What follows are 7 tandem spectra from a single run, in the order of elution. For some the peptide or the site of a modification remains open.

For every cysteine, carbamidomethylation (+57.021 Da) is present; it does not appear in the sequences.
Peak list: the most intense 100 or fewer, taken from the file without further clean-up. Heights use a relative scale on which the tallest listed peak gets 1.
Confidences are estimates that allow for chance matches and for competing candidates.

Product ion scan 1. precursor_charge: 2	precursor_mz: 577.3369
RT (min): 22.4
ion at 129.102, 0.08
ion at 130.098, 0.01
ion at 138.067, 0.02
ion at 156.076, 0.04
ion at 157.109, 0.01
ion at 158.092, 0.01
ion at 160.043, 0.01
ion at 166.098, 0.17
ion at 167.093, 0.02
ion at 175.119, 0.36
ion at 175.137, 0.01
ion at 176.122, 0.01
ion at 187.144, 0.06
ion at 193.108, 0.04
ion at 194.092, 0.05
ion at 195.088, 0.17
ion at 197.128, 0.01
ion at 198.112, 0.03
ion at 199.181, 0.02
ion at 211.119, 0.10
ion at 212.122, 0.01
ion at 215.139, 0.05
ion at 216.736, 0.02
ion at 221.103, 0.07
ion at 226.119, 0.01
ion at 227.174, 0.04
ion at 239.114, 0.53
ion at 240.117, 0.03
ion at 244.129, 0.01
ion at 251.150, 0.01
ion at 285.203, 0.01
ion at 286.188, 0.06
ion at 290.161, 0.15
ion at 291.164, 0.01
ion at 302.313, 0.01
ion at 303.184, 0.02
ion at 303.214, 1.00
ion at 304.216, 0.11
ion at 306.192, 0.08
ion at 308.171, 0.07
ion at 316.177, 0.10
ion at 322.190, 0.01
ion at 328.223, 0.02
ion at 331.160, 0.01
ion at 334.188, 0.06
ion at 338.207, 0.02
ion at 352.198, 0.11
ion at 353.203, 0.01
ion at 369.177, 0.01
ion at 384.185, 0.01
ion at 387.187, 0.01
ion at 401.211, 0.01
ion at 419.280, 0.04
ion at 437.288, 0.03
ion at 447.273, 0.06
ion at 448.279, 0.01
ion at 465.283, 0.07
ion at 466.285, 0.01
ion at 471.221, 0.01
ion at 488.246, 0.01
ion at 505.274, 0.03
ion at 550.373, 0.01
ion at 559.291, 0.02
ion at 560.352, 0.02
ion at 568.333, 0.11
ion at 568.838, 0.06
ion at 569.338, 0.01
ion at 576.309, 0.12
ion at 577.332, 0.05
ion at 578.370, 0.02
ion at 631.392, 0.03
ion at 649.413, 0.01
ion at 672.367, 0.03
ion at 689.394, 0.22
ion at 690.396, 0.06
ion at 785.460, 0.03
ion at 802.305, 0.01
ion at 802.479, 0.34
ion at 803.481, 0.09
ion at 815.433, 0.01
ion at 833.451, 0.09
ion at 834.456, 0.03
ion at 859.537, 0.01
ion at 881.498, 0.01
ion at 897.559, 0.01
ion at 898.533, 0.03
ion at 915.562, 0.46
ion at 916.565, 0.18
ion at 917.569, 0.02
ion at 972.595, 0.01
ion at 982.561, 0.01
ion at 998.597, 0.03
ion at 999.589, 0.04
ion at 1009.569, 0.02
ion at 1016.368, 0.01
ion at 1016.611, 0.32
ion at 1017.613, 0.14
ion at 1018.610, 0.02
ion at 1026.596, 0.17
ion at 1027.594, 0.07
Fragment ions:
  175.12 y1 +R
  303.21 y2 +K
  505.27 y4 +SD
  689.39 y6 +LA
  802.48 y7 +I
  915.56 y8 +I
  1016.61 y9 +T
  239.11 b2 +HT
  352.20 b3 +I
  465.28 b4 +I
  157.11 y1-H2O
  158.09 y1-NH3
  285.20 y2-H2O
  286.19 y2-NH3
  401.21 y3-NH3
  488.25 y4-NH3
  672.37 y6-NH3
  897.56 y8-H2O
  898.53 y8-NH3
  998.60 y9-H2O
  999.59 y9-NH3
  221.10 b2-H2O
  334.19 b3-H2O
  447.27 b4-H2O
  560.35 b5-H2O
  631.39 b6-H2O
  833.45 b8-H2O
  211.12 a2
  437.29 a4
  568.33 prec-H2O(2+)
  187.14 TI-CO internal
  197.13 TI-H2O internal
  199.18 II-CO internal
  215.14 TI internal
  227.17 II internal
  244.13 DK internal
  328.22 TII internal
  331.16 SDK internal
  387.19 LASD internal
  176.12 y1 isotope
  212.12 a2 isotope
  240.12 b2 isotope
  304.22 y2 isotope
  353.20 b3 isotope
  448.28 b4-H2O isotope
  466.29 b4 isotope
  568.84 prec-H2O(2+) isotope
  569.34 prec-H2O(2+) 2nd isotope
  690.40 y6 isotope
  803.48 y7 isotope
  834.46 b8-H2O isotope
  916.57 y8 isotope
  917.57 y8 2nd isotope
  1017.61 y9 isotope
  1018.61 y9 2nd isotope
Ranked matches:
  HTIILASDKR (confidence 0.99)
Elemental formula: C50H88N16O15; Monoisotopic mass: 1152.6615 Da; Precursor mass error: -2.0 ppm; Share of listed intensity explained: 74%; Bonds covered: 7 of 9; Observed mass: 1152.659 Da; Residues whose order the peaks leave open: L5-A6, S7-D8

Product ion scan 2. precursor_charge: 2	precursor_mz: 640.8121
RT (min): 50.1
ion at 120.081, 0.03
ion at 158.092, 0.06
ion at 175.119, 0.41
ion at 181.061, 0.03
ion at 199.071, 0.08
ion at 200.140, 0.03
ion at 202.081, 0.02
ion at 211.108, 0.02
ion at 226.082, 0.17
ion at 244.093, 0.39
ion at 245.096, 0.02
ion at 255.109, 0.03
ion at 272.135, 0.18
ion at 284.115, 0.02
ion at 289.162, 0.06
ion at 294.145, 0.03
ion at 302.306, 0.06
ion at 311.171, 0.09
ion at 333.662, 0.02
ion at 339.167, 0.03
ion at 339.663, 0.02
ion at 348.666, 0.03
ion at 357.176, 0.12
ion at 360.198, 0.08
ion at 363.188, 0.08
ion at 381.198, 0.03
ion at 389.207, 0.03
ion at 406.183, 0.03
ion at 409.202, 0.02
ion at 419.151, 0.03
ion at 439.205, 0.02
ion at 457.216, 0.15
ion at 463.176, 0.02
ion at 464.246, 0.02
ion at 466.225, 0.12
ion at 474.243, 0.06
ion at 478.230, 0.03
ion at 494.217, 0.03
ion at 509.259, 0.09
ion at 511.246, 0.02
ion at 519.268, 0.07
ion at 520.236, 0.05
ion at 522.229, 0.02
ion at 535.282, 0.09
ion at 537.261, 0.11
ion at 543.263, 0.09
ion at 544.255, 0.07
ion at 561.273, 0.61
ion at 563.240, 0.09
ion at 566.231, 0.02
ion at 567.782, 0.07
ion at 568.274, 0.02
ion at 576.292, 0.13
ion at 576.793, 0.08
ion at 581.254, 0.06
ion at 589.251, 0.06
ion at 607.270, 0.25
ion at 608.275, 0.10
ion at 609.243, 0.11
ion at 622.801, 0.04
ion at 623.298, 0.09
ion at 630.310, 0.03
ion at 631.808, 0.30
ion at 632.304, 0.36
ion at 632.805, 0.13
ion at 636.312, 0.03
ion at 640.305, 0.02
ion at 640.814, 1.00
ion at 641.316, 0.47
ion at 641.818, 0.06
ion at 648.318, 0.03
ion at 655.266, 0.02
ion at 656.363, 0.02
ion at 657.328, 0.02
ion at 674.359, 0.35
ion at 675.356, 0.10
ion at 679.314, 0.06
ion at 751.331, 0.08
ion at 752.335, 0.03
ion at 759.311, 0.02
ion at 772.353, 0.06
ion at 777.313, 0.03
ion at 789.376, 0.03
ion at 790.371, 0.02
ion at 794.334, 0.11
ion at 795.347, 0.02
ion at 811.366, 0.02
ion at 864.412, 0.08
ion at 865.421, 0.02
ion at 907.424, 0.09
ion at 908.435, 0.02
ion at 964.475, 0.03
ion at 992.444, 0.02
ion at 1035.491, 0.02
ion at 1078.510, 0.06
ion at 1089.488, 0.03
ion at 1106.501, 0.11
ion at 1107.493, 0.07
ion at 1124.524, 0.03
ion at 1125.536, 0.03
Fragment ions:
  175.12 y1 +R
  289.16 y2 +N
  360.20 y3 +A
  474.24 y4 +N
  561.27 y5 +S
  674.36 y6 +L
  811.37 y7 +D(+21.98)
  406.18 y7(2+)
  519.27 y9(2+) +II
  576.29 y10(2+) +N
  244.09 b2 +EN
  357.18 b3 +I
  607.27 b5 +ID(+21.98)
  1106.50 b10
  158.09 y1-NH3
  272.14 y2-NH3
  457.22 y4-NH3
  543.26 y5-H2O
  657.33 y6-NH3
  794.33 y7-NH3
  907.42 y8-NH3
  567.78 y10-NH3(2+)
  226.08 b2-H2O
  339.17 b3-H2O
  589.25 b5-H2O
  789.38 b7-H2O
  1089.49 b10-NH3
  1078.51 a10
  631.81 prec-H2O(2+)
  632.30 prec-NH3(2+)
  640.81 prec(2+)
  202.08 SN internal
  478.23 NIID(+21.98) internal
  245.10 b2 isotope
  576.79 y10(2+) isotope
  608.28 b5 isotope
  632.81 prec-NH3(2+) isotope
  641.32 prec(2+) isotope
  641.82 prec(2+) 2nd isotope
  675.36 y6 isotope
  908.44 y8-NH3 isotope
Ranked matches:
  ENIIDLSNANR with a sodium ion in place of a proton (+21.982 Da) (unlocalised) (confidence 0.90)
Observed mass: 1279.610 Da

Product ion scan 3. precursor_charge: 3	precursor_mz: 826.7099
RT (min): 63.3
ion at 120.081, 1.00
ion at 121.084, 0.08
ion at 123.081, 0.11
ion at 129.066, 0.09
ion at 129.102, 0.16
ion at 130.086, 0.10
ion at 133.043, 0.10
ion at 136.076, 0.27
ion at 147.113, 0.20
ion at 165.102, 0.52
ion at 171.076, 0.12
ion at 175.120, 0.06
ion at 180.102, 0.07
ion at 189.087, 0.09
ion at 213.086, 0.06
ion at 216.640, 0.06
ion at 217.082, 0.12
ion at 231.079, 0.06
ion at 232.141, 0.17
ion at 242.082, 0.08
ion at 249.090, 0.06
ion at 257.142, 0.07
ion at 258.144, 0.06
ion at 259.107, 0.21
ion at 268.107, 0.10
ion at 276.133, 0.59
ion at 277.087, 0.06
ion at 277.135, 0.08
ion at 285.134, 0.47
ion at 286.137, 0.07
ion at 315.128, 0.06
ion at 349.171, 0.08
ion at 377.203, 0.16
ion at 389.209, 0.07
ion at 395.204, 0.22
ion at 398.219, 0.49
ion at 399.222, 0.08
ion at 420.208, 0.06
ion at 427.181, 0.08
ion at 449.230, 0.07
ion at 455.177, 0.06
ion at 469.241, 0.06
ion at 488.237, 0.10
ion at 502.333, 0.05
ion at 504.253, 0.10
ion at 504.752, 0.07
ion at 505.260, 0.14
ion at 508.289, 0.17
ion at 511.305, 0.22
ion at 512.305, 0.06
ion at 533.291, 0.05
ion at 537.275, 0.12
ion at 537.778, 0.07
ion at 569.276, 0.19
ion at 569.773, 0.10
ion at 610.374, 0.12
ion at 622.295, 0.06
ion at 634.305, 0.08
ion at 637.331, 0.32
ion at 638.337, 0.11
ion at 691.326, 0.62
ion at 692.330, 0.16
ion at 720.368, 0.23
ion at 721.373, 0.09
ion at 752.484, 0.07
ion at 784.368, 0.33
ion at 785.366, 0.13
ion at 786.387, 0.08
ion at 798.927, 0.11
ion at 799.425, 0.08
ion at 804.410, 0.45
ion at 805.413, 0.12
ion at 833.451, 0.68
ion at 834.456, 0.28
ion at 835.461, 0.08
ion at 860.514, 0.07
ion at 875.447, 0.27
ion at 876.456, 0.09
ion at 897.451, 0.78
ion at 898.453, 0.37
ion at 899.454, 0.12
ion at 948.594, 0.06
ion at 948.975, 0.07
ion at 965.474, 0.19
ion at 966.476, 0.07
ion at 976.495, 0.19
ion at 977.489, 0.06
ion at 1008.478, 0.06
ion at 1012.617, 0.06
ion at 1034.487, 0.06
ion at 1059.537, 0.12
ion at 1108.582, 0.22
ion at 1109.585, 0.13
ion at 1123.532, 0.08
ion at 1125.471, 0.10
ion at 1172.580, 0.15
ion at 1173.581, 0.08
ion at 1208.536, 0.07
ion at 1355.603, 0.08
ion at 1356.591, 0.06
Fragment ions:
  147.11 y1 +K
  377.20 y3 +TE
  505.26 y4 +Q
  634.31 y5 +E
  691.33 y6 +G
  804.41 y7 +I
  875.45 y8 +A
  976.50 y9 +T
  1123.53 y10 +M(+15.99)
  285.13 b2 +FH
  398.22 b3 +L
  511.31 b4 +I
  610.37 b5 +V
  965.47 b8 +N(-17.03)EE
  1355.60 b11 +CTE
  129.10 y1-H2O
  130.09 y1-NH3
  258.14 y2-H2O
  180.10 y3-H2O(2+)
  488.24 y4-NH3
  1059.54 y10-CH4SO
  1208.54 b10-H2O
  257.14 a2
  315.13 GEQ internal
  455.18 VN(-17.03)EE internal
  120.08 immonium F
  133.04 immonium C(cam)
  121.08 immonium F isotope
  286.14 b2 isotope
  399.22 b3 isotope
  512.31 b4 isotope
  692.33 y6 isotope
  805.41 y7 isotope
  876.46 y8 isotope
  966.48 b8 isotope
Ranked matches:
  FHLIVN(-17.03)EECTEM(+15.99)TAIGEQTEK (confidence 0.70)
  other (confidence 0.30)
Observed mass: 2477.108 Da

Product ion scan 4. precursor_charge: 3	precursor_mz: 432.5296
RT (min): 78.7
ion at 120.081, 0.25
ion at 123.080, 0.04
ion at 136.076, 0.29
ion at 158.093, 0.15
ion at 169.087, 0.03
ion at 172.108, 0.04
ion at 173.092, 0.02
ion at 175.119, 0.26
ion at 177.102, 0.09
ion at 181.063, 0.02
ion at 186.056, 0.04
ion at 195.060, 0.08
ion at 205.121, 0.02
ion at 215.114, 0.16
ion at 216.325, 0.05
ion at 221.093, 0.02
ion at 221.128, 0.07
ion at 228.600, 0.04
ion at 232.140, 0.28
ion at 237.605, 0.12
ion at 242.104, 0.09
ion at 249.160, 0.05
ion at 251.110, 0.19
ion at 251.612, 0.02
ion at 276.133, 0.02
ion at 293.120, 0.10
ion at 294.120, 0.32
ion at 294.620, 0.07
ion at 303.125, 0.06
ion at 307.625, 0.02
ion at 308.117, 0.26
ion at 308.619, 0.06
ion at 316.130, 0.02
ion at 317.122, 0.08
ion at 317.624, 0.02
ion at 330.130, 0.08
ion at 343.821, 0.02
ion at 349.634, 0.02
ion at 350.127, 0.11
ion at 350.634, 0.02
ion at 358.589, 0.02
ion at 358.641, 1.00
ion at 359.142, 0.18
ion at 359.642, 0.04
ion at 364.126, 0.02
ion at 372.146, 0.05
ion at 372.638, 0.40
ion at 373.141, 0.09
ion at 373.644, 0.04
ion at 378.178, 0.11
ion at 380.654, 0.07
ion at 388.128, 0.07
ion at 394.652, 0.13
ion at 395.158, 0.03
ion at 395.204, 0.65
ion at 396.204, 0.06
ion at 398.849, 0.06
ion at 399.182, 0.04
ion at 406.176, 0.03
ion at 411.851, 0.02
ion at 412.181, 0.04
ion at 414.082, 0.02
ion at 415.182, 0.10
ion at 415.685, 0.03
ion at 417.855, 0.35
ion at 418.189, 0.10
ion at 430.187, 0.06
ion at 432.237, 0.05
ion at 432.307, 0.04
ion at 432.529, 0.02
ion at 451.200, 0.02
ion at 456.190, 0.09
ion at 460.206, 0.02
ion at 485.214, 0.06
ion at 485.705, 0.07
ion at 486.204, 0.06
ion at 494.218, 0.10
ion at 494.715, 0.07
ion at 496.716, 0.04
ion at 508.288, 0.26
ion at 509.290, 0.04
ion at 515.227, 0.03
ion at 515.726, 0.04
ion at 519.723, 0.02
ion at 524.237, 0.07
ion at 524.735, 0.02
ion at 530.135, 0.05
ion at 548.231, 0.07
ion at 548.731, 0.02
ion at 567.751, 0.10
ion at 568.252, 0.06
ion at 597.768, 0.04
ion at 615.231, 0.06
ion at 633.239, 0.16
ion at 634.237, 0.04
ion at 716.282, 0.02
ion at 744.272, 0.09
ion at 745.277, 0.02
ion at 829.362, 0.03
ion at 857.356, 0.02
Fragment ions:
  175.12 y1 +R
  232.14 y2 +G
  395.20 y3 +Y
  508.29 y4 +L
  460.21 y7(2+) +LME(+37.95)
  524.24 y8(2+) +Q
  597.77 y9(2+) +F
  398.85 y9(3+)
  158.09 y1-NH3
  215.11 y2-NH3
  378.18 y3-NH3
  451.20 y7-H2O(2+)
  515.23 y8-H2O(2+)
  515.73 y8-NH3(2+)
  221.13 a2
  432.53 prec(3+)
  120.08 immonium F
  136.08 immonium Y
  396.20 y3 isotope
  399.18 y9(3+) isotope
  509.29 y4 isotope
  524.74 y8(2+) isotope
Ranked matches:
  TFQLMELYGR plus a calcium ion in place of two protons (+37.947 Da), site not determined (confidence 0.90)
Observed mass: 1294.567 Da

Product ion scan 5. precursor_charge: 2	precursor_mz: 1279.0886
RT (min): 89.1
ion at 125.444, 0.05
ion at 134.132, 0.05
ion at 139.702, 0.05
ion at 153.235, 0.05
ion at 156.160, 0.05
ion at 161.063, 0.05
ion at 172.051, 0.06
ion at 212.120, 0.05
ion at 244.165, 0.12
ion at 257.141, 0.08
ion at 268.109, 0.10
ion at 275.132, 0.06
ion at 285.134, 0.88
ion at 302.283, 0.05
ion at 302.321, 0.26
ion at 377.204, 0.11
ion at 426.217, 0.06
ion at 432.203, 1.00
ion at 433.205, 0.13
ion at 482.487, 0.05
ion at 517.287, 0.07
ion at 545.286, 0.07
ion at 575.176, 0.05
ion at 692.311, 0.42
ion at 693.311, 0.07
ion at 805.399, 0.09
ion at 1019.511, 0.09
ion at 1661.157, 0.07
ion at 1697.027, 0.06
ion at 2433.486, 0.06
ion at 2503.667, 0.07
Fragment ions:
  377.20 y3 +TEK
  692.31 y6 +GEE
  805.40 y7 +I
  1019.51 y9 +TL
  285.13 b2 +FH
  432.20 b3 +F
  545.29 b4 +I
  257.14 a2
  433.21 b3 isotope
  693.31 y6 isotope
Ranked matches:
  FHFIVNEECTEMTLIGEETEK isolated at M+1 (confidence 0.90)
Elemental formula: C111H170N26O39S2; Monoisotopic mass: 2555.1560 Da; Share of listed intensity explained: 67%; Bonds covered: 7 of 20; Protein: Major urinary protein 21 (Mup21, Q80YX8); Observed mass: 2556.163 Da (M+1 peak); Residues whose order the peaks leave open: F1-H2, V5-M12, T13-L14, G16-E18, T19-K21

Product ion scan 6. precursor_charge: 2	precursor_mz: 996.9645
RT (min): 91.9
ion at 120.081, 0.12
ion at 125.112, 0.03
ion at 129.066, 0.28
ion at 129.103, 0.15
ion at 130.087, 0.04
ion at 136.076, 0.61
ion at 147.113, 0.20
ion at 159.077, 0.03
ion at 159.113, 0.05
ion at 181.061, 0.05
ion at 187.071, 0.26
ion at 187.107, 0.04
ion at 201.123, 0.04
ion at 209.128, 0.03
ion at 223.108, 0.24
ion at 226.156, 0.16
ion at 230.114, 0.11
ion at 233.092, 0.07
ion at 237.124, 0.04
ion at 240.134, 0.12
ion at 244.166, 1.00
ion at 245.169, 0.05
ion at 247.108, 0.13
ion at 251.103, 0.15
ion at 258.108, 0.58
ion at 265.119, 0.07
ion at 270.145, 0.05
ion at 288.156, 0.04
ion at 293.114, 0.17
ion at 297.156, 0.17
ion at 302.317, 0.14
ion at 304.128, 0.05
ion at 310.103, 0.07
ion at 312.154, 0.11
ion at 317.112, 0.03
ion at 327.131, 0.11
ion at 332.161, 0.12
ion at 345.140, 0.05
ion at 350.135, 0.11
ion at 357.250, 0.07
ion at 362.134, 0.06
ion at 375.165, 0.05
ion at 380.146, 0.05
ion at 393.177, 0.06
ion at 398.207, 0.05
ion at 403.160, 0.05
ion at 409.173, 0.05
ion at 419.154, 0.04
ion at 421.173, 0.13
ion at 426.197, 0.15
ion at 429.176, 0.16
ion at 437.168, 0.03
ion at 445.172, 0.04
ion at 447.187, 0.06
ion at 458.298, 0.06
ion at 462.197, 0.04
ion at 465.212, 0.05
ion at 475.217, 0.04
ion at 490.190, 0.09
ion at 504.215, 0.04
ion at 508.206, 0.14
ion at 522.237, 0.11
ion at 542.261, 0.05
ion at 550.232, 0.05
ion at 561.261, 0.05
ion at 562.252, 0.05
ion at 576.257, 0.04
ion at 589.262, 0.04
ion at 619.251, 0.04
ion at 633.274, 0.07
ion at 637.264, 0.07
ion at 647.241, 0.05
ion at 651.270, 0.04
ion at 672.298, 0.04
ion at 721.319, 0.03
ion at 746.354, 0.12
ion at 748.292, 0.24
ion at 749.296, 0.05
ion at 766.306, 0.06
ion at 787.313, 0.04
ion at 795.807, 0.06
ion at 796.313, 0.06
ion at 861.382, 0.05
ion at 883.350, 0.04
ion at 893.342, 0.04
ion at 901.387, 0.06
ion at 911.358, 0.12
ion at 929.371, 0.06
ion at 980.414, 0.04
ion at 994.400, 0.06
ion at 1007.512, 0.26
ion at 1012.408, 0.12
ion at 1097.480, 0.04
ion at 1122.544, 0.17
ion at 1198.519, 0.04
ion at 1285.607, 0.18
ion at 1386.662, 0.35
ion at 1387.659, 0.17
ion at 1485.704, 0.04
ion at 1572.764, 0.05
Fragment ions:
  147.11 y1 +K
  244.17 y2 +P
  357.25 y3 +I
  458.30 y4 +T
  1007.51 y9
  1122.54 y10 +D
  1285.61 y11 +Y
  1386.66 y12 +T
  1572.76 y14 +SV
  129.07 b2 +AG
  258.11 b3 +E
  421.17 b4 +Y
  508.21 b5 +S
  129.10 y1-H2O
  130.09 y1-NH3
  226.16 y2-H2O
  403.16 b4-H2O
  490.19 b5-H2O
  589.26 b6-H2O
  230.11 a3
  393.18 a4
  159.08 GE-CO internal
  159.11 SV-CO internal
  187.07 GE internal
  187.11 SV internal
  201.12 VT internal
  223.11 YS-CO internal
  233.09 YS-H2O internal
  237.12 TY-CO internal
  247.11 TY-H2O internal
  251.10 YS internal
  265.12 TY internal
  270.15 SVT-H2O internal
  288.16 SVT internal
  293.11 EY internal
  350.14 GEY internal
  362.13 EYS-H2O internal
  380.15 EYS internal
  437.17 GEYS internal
  447.19 N(-17.03)TFT internal
  120.08 immonium F
  136.08 immonium Y
  245.17 y2 isotope
  1387.66 y12 isotope
Ranked matches:
  AGEYSVTYDGFN(-17.03)TFTIPK (confidence 0.70)
  other (confidence 0.30)
Observed mass: 1991.914 Da

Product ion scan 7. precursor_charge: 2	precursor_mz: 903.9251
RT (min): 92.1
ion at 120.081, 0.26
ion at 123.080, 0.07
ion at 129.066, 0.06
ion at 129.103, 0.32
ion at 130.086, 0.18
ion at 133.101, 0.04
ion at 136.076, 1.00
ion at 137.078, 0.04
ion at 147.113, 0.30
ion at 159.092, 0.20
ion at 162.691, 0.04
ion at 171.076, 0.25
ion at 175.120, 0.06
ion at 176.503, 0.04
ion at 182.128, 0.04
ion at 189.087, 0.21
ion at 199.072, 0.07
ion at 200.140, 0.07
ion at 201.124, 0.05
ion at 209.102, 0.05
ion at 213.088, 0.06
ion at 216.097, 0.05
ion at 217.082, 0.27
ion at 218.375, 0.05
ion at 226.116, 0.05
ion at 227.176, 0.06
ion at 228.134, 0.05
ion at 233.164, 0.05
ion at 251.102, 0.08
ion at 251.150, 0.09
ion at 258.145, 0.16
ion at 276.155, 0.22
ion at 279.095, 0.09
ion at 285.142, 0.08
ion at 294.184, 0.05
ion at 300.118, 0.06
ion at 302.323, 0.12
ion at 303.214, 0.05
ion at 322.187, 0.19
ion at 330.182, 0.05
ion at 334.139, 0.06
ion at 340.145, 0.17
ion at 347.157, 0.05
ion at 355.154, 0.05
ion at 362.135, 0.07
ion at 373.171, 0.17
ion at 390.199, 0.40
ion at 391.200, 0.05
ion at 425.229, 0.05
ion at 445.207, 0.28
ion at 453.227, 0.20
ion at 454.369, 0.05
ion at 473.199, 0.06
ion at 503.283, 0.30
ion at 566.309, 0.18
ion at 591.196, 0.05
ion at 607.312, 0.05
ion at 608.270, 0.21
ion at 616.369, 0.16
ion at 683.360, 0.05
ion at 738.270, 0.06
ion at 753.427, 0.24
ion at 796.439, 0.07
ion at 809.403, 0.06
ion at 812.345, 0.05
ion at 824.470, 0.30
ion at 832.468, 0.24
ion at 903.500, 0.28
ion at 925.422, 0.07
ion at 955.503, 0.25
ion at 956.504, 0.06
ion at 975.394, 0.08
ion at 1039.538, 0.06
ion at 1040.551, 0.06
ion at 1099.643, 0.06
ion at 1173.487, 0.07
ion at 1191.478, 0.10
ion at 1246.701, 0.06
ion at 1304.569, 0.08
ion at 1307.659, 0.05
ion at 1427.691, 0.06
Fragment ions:
  147.11 y1 +K
  276.16 y2 +E
  390.20 y3 +N
  503.28 y4 +I
  616.37 y5 +L
  753.43 y6 +H
  824.47 y7 +A
  955.50 y8 +M
  1427.69 y12
  217.08 b2 +TD
  1191.48 b10
  1304.57 b11 +L
  129.10 y1-H2O
  130.09 y1-NH3
  258.15 y2-H2O
  373.17 y3-NH3
  199.07 b2-H2O
  362.14 b3-H2O
  189.09 a2
  200.14 IN-CO internal
  209.10 AH internal
  227.18 LI internal
  228.13 IN internal
  251.15 HL internal
  322.19 AHL internal
  340.15 MAH internal
  453.23 LMAH internal
  120.08 immonium F
  136.08 immonium Y
  137.08 immonium Y isotope
  391.20 y3 isotope
  956.50 y8 isotope
Ranked matches:
  TDYDN(-17.03)FLMAHLINEK (confidence 0.60)
  other (confidence 0.40)
Observed mass: 1805.836 Da

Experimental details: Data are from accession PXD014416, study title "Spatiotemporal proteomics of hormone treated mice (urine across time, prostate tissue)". The analysed material came from Mus musculus. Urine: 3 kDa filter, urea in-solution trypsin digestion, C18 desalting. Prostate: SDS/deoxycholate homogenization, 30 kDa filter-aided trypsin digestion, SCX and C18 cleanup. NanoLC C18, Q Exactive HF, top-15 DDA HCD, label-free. Proteins were subjected to digestion with trypsin. The fragmentation method was HCD.